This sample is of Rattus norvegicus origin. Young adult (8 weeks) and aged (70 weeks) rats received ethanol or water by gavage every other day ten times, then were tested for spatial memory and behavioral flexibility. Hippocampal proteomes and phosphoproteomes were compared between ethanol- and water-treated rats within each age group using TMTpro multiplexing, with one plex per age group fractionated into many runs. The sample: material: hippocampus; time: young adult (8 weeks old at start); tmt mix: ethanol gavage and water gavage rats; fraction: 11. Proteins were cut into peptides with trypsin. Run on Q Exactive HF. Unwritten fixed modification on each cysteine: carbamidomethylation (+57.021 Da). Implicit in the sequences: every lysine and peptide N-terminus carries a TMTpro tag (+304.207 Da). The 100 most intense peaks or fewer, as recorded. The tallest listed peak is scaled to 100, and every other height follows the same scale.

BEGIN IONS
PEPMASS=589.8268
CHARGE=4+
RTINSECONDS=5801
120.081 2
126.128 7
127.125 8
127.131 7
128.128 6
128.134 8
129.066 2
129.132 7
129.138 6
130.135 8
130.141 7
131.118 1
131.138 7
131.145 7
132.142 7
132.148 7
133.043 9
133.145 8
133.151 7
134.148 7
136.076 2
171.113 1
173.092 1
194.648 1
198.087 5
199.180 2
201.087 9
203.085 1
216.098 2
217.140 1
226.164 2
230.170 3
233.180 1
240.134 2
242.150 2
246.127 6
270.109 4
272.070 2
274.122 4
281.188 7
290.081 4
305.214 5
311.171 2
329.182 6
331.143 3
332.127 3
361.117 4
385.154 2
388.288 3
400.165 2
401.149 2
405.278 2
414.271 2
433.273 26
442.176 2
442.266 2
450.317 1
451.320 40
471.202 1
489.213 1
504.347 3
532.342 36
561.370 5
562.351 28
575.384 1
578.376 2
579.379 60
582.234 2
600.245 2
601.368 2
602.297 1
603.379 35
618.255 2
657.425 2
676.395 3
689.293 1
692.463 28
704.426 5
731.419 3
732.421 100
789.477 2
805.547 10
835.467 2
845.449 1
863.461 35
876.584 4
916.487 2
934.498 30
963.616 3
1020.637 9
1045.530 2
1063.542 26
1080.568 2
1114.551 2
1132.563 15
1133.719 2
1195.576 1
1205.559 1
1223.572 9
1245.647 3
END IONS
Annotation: y1 +K 451.320, y1²⁺ 226.164, y2 +Q 579.379, y3 +I 692.463, y4 +L 805.547, y5 +A 876.584, y6 +S 963.616, y7 +G 1020.637, y8 +I 1133.719, b1 +Q 433.273, b2 +V 532.342, b3 +A 603.379, b4 +E 732.421, b5 +M 863.461, b6 +A 934.498, b7 +E 1063.542, b8 +C 1223.572, y2-H2O 561.370, y2-NH3 562.351, b5-H2O 845.449, b6-H2O 916.487, b7-H2O 1045.530, b8-H2O 1205.559, a1 405.278, a2 504.347, a3 575.384, a4 704.426, a5 835.467, a8 1195.576, internal VA 171.113, internal AE-CO 173.092, internal GSA-H2O 198.087, internal AE 201.087, internal MA 203.085, internal GSA 216.098, internal IQ 242.150, internal CI-CO 246.127, internal EC-H2O 272.070, internal CI 274.122, internal EC 290.081, internal IGSA 329.182, internal CIG 331.143, internal AEM 332.127, internal AEC 361.117, imm(C(cam)) 133.043, intact tag 305.214, reporter 126.128, reporter 127.125, reporter 127.131, reporter 128.128, reporter 128.134, reporter 129.132, reporter 129.138, reporter 130.135, reporter 130.141, reporter 131.138, reporter 131.145, reporter 132.142, reporter 132.148, reporter 133.145, reporter 133.151, reporter 134.148
What it could be: {"QVAEMAECIGSALIQK": 0.99}
Elemental formula: C89[13C]14H176N22[15N]4O31S2
Calculated mass: 2355.2787 Da
Precursor mass error: -0.3 ppm
Intensity explained: 88%
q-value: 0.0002
Taxon: Rattus norvegicus
Measured neutral mass: 2355.278 Da
Stretches of unproven order: none